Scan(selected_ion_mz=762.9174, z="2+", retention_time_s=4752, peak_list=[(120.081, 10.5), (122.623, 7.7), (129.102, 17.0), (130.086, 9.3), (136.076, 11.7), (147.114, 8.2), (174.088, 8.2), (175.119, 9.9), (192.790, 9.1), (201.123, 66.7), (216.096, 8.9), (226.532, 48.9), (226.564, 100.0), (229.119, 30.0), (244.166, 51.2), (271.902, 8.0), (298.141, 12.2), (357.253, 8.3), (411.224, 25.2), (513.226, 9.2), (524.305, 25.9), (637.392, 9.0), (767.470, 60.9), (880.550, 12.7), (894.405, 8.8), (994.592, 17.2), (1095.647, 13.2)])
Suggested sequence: DISNTNLPAELLPK
Assignment confidence: very high, 99%
Alternatives: none
Molecular formula: C67H113N17O23; Calculated monoisotopic mass: 1523.8195 Da; Share of listed intensity explained: 56%; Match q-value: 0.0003; Order not fixed by the main ion series: D1-I2, S3-N4, P8-L11
Annotated peaks:
201.123: a2
767.470: y7
244.166: y2
229.119: b2
411.224: internal-LPAE
994.592: y9
129.102: y1-H2O
1095.647: y10
880.550: y8
298.141: b3-H2O
130.086: y1-NH3
513.226: b5-H2O
357.253: y3
147.114: y1

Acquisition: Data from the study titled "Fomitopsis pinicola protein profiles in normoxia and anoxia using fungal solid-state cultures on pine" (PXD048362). Organism: Fomitopsis pinicola. Cleaved with trypsin. Note that the instrument was Orbitrap Exploris 480.